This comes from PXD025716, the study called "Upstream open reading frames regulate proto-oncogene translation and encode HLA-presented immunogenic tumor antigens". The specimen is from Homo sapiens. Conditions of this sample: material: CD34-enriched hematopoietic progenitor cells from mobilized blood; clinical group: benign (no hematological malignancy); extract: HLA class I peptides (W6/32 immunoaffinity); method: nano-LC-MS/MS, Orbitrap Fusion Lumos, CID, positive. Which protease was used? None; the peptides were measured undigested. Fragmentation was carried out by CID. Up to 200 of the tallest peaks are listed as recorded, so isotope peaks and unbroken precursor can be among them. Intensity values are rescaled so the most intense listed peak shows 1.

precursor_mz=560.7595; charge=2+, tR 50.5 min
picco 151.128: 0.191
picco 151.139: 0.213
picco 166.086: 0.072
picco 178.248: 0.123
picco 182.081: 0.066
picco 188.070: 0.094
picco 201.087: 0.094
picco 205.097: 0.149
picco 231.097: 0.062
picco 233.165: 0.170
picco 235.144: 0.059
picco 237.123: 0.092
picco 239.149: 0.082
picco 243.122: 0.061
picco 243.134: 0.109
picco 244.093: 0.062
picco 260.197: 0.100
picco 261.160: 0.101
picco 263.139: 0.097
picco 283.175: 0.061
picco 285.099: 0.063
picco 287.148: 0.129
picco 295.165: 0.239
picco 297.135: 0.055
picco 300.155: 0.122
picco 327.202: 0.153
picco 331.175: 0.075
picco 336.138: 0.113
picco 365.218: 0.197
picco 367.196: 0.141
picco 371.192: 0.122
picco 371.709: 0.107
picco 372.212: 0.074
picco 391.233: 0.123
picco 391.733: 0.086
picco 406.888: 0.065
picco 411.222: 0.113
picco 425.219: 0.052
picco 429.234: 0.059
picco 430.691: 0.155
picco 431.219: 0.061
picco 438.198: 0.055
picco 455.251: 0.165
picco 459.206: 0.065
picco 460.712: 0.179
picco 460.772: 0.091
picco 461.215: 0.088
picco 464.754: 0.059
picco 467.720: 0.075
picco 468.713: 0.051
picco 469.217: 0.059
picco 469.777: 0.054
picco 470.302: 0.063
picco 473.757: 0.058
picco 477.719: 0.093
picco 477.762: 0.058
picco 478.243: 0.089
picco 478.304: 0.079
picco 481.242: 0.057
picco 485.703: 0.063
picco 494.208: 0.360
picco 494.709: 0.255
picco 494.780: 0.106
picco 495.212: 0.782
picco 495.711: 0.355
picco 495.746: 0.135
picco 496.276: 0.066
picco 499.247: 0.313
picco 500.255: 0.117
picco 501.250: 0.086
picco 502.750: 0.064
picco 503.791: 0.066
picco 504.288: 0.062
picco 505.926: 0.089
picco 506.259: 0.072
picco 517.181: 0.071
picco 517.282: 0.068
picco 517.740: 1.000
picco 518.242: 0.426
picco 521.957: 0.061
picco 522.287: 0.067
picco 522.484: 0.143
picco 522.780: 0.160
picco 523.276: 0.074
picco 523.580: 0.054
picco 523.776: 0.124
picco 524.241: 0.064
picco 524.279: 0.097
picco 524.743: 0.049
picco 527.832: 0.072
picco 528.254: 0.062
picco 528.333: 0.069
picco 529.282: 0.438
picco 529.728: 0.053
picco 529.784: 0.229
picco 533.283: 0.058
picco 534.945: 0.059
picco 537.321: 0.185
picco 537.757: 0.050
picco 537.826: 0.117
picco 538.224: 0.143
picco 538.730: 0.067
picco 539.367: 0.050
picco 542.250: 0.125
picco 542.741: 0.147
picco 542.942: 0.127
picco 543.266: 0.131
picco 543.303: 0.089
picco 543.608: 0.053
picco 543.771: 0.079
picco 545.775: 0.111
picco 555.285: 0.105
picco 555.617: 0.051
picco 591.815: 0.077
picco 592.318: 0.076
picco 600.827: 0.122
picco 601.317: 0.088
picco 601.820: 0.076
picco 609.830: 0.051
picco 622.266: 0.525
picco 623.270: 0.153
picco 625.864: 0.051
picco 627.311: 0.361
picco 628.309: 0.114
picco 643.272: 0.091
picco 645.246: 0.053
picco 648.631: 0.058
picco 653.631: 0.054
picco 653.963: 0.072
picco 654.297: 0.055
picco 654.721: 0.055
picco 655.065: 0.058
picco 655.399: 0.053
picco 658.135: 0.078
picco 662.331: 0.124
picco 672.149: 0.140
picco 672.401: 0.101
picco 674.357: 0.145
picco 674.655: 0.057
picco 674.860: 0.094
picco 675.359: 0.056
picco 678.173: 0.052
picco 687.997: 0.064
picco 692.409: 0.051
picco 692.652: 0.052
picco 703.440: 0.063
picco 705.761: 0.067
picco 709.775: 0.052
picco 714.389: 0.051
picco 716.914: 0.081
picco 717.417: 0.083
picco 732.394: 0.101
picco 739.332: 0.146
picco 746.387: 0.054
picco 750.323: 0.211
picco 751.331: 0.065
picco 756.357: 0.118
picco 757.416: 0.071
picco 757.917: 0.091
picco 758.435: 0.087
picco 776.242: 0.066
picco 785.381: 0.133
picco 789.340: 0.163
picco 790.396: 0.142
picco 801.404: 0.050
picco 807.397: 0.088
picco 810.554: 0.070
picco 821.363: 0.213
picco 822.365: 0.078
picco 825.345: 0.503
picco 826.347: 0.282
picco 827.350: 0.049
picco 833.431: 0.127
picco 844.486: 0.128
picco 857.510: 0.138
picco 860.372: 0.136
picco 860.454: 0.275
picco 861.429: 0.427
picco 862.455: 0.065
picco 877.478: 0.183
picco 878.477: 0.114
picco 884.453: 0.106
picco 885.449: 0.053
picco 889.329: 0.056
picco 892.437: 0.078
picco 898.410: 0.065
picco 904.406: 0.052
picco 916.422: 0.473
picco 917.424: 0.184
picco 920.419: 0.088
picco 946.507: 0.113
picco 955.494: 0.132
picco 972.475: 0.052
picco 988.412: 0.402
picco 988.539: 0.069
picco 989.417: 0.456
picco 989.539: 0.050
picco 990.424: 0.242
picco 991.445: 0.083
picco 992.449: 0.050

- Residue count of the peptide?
  Residues: 10.

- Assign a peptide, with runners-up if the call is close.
  AEVAQQGTMW (high, 99%)

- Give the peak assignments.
  m/z 205.10: y1
m/z 336.14: y2
m/z 494.21: y4
m/z 622.27: y5
m/z 750.32: y6
m/z 821.36: y7
m/z 201.09: b2
m/z 300.16: b3
m/z 371.19: b4
m/z 499.25: b5
m/z 627.31: b6
m/z 785.38: b8
m/z 916.42: b9
m/z 481.24: b5-H2O
m/z 898.41: b9-H2O
m/z 623.27: y5 iso1
m/z 628.31: b6 iso1
m/z 751.33: y6 iso1
m/z 822.37: y7 iso1
m/z 917.42: b9 iso1